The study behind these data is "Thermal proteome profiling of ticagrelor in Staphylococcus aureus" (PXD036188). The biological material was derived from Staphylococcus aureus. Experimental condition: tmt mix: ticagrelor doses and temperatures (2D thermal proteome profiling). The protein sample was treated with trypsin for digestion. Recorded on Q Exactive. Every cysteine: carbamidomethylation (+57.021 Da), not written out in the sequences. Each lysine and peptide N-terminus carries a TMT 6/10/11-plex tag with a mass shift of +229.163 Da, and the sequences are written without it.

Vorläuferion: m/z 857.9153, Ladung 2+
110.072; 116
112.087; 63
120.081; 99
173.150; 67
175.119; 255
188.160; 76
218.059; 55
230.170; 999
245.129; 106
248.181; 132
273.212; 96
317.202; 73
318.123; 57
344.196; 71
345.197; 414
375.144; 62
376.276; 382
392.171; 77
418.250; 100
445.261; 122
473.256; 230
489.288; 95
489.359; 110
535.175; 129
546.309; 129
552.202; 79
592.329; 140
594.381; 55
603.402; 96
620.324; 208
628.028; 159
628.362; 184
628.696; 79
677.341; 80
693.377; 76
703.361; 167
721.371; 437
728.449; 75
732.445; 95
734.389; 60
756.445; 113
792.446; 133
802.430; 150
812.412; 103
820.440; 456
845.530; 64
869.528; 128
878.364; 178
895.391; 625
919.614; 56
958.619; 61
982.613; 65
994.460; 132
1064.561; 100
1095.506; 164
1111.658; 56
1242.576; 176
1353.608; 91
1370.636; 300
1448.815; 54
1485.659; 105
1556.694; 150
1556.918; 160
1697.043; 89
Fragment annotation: 175.119: y1+, 392.171: y3+, 552.202: y4+, 895.391: y7+, 994.460: y8+, 1095.506: y9+, 1242.576: y10+, 1370.636: y11+, 345.197: b1+, 473.256: b2+, 620.324: b3+, 721.371: b4+, 820.440: b5+, 1064.561: b7+, 318.123: y2-NH3+, 375.144: y3-NH3+, 535.175: y4-NH3+, 878.364: y7-NH3+, 1353.608: y11-NH3+, 703.361: b4-H2O+, 802.430: b5-H2O+, 317.202: a1+, 445.261: a2+, 592.329: a3+, 693.377: a4+, 792.446: a5+, 218.059: int(CG), 245.129: int(PF), 344.196: int(VPF), 112.087: imm R-NH3, 120.081: imm F, 230.170: cleaved tag
What it could be:
1. DQFTVPFVCGCR [99%]
Modifications: only the fixed ones; Monoisotopic mass: 1713.8170 Da; Cleavages seen: 9 of 11; Source protein: Pyridoxal 5'-phosphate synthase subunit PdxS (pdxS, P60797); Species: Staphylococcus aureus; Order not fixed by the main ion series: P6-F7, G10-C11